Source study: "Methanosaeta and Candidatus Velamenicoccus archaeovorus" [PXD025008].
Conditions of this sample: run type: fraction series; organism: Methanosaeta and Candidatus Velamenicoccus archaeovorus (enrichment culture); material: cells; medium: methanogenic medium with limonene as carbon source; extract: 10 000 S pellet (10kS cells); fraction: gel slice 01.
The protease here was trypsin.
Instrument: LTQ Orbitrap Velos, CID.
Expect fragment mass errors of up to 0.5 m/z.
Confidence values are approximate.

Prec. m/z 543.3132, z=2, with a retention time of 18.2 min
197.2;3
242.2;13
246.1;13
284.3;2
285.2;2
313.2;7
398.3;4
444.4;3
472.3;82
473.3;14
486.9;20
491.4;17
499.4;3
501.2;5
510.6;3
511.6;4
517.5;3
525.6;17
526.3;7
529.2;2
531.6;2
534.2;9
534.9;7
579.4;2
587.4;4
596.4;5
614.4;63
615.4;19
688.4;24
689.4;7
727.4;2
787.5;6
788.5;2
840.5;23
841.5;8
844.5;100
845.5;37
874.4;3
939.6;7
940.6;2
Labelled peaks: [(246.1, "y2"), (472.3, "y4"), (587.4, "y5"), (688.4, "y6"), (787.5, "y7"), (844.5, "y8"), (486.9, "y9^2"), (242.2, "b2"), (398.3, "b4"), (499.4, "b5"), (614.4, "b6"), (840.5, "b8"), (939.6, "b9"), (596.4, "b6-H2O"), (534.2, "precursor-H2O^2"), (473.3, "y4 13C"), (615.4, "b6 13C"), (689.4, "y6 13C"), (788.5, "y7 13C"), (841.5, "b8 13C"), (845.5, "y8 13C"), (940.6, "b9 13C")]
Ranked matches:
1. LKGVTDPEVK (99%)
Elemental formula: C48H84N12O16 | Calculated mass: 1084.6128 Da | Mass error: -0.9 ppm | Measured neutral mass: 1084.612 Da | Residues the ladder does not order: P7-E8